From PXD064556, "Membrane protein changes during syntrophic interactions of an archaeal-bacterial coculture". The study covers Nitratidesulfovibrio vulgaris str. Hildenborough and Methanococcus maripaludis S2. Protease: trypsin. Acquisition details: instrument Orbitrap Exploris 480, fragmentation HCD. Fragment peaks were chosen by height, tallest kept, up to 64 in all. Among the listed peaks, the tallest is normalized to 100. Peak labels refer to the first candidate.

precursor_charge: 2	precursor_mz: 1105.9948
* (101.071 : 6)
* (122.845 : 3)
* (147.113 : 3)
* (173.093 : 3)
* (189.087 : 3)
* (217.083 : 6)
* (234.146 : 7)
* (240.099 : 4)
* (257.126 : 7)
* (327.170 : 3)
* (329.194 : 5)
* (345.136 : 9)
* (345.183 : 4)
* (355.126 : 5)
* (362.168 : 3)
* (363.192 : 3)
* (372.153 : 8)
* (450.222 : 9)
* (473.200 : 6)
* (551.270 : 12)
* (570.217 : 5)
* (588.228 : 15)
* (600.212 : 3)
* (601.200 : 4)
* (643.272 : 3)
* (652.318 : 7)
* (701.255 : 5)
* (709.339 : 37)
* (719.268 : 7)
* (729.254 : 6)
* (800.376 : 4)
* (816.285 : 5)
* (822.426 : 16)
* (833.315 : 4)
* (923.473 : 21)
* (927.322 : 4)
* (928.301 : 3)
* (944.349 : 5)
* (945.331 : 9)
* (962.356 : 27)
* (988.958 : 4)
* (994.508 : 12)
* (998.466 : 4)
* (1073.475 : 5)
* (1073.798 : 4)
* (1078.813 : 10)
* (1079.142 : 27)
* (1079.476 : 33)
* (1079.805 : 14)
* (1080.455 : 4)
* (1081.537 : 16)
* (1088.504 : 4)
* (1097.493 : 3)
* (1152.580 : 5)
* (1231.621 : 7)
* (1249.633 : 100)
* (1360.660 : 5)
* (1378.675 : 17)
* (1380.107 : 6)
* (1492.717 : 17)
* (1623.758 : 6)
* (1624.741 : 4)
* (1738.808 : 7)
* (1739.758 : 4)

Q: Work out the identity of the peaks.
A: y13 = 1249.633 | y7 = 709.339 | b8 = 962.356 | y9 = 923.473 | y14 = 1378.675 | y15 = 1492.717 | y11 = 1081.537 | y8 = 822.426 | b5 = 588.228 | y10 = 994.508 | y5 = 551.270 | b8-17 = 945.331 | y4 = 450.222 | int QQD = 372.153 | b6 = 719.268 | int QQ = 257.126 | y13-18 = 1231.621 | y6 = 652.318 | y2 = 234.146 | b4 = 473.200 | immonium Q = 101.071 | b2 = 217.083 | y16 = 1623.758 | b5-18 = 570.217 | b8-18 = 944.349 | y12 = 1152.580 | b7-17 = 816.285 | y14-18 = 1360.660 | b6-18 = 701.255 | b7 = 833.315 | y19-18^2 = 988.958 | int PASA = 327.170 | int AT = 173.093 | y3 = 363.192 | y1 = 147.113 | a2 = 189.087

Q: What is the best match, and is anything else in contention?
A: SEQQDMNEPASATLGTTSESK, 0.99

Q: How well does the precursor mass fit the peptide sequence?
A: By calculation the m/z is 1105.9895, which means an error of +4.8 ppm.

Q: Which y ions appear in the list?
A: y1, y2, y3, y4, y5, y6, y7, y8, y9, y10, y11, y12, y13, y14, y15 and y16.

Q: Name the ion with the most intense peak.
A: Identity of m/z 1249.633: y13 - the last 13 residues (PASATLGTTSESK), charge 1+.

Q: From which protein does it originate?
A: Glycosyl transferase, family 39 (Dvul_1843, A0A0H3A979, Nitratidesulfovibrio vulgaris), residues 2 to 22.